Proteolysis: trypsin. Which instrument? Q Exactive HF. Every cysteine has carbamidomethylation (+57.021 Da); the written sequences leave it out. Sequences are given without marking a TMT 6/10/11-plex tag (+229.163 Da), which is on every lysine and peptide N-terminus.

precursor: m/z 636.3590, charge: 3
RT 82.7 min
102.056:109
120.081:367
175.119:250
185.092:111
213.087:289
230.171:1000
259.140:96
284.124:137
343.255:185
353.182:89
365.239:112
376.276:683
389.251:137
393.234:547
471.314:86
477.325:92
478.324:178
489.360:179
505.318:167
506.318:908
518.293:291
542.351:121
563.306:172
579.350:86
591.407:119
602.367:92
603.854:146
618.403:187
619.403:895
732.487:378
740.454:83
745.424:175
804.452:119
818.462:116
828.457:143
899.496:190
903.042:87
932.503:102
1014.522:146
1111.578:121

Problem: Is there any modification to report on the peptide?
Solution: Yes, the peptide bears oxidation on M8.

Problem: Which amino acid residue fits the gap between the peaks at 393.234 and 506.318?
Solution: The residue mass of leucine or isoleucine (L/I) is 113.084, which matches the gap of 113.084.

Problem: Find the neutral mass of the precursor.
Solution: Neutral mass = 3 × (m/z − 1.00728) = 1906.055 Da.

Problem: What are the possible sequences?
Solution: YILLPDAM[Oxidation]NIELTR - very high, 99%

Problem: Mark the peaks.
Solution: whole tag 230.171; b2 506.318; b3 619.403; b1 393.234; b4 732.487; y4 518.293; int PD 213.087; y1 175.119; y8-CH4SO 899.496; a2 478.324; y6 745.424; y9-CH4SO 1014.522; y7-CH4SO 828.457; y3 389.251; int PDA 284.124; y10-CH4SO 1111.578; a3 591.407; a1 365.239; int PD-CO 185.092; immonium E 102.056; y2-NH3 259.140